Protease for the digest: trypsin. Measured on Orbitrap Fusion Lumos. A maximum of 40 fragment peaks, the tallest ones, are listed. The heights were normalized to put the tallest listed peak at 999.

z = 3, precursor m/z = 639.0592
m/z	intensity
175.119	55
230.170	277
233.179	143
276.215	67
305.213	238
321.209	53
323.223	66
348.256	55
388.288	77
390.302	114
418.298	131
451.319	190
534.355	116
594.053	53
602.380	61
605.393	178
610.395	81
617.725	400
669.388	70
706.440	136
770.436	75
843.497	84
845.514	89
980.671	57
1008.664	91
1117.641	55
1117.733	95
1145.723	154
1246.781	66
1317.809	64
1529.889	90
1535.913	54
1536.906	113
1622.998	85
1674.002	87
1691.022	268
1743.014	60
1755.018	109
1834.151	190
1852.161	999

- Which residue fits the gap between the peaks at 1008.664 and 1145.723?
  Subtraction gives 137.059, which matches the residue mass of histidine (H) (137.059).

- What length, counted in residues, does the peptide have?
  A total of 9 residues.

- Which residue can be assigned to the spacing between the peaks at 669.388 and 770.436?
  Taking the difference yields 101.048, in agreement with threonine (T), residue mass 101.048.

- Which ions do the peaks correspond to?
    451.319 y1
  669.388 y3
  770.436 y4
  418.298 b1
  1008.664 b4
  1145.723 b5
  1246.781 b6
  1317.809 b7
  534.355 y2-64
  605.393 y3-64
  706.440 y4-64
  843.497 y5-64
  390.302 a1
  980.671 a4
  1117.733 a5
  617.725 prec-64^3+
  305.213 cleaved tag

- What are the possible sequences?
  (+304.21)-IK(+304.21)GTHTAM(+15.99)K(+304.21)
Match confidence: secure, 99%

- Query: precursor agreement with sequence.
  Expected m/z 639.0587; deviation +0.8 ppm.

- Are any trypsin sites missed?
  1: after K2.

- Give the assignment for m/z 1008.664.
  That peak, m/z 1008.664, is b4: the first 4 residues (IKGT), charge 1+.